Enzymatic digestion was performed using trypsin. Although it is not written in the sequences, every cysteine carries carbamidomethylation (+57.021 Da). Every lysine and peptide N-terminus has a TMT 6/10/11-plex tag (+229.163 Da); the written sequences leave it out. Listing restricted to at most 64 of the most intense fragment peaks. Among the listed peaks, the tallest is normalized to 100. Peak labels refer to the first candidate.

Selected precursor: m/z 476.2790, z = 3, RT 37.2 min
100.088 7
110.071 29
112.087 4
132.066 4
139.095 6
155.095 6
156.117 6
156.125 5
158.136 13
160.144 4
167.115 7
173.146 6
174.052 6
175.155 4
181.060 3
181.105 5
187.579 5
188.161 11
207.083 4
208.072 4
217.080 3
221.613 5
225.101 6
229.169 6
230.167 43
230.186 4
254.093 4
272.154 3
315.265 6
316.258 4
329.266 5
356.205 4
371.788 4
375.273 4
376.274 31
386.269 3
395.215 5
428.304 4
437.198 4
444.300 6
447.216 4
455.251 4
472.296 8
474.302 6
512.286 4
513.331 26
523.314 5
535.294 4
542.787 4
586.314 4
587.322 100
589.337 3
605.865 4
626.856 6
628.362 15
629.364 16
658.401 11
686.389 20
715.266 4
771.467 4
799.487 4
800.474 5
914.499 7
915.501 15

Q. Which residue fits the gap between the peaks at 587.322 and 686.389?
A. Difference 99.067, in line with valine (V) (residue mass 99.068).

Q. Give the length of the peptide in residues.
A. 8 residues long.

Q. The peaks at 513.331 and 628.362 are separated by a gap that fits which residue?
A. Difference 115.031, in line with aspartate (D) (residue mass 115.027).

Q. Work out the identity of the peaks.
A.
y(1)	376.274
y(2)	513.331
y(3)	628.362
y(7) 2+	542.787
b(2)	472.296
b(3)	587.322
b(4)	686.389
b(6)	914.499
a(2)	444.300
imm. H	110.071
intact tag	230.167

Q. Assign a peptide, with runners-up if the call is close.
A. LEDVLDHK
Certainty: 99%

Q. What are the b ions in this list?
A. b2, b3, b4 and b6.